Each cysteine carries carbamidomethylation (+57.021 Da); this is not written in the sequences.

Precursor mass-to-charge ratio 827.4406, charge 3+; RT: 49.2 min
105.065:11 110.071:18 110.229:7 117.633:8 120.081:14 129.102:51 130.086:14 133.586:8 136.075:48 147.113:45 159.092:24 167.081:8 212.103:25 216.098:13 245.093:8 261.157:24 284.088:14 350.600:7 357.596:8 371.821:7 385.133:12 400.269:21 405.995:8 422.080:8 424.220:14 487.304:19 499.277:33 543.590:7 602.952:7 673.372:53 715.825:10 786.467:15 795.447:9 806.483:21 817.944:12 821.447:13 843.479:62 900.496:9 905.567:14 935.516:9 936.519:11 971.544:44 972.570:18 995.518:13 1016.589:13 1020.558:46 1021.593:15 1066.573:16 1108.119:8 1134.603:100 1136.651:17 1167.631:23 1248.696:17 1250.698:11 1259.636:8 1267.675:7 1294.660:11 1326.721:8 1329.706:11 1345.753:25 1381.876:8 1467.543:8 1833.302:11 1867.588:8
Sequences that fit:
  GVWRPPLVDNPNYQGIWSPRK as its M+1 isotope - 85%
  anything else - 15%
Elemental formula: C115H171N33O29; Bond coverage: 11 of 20; Precursor neutral mass: 2479.300 Da (M+1 peak); Residues whose order the peaks leave open: G1-R4, P5-L7, V8-D9, P11-Y13, P19-R20
What each peak is:
1134.603 b10
843.479 y7
673.372 y5
129.102 a2
136.075 Y immonium
1020.558 b9
147.113 y1
971.544 y8
499.277 b4
212.103 internal-NP
159.092 W immonium
400.269 y3
806.483 b7
487.304 y4
786.467 y6
130.086 y1-NH3

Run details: The sample was obtained from Homo sapiens. Proteolysis: trypsin. How were the ions fragmented? By HCD.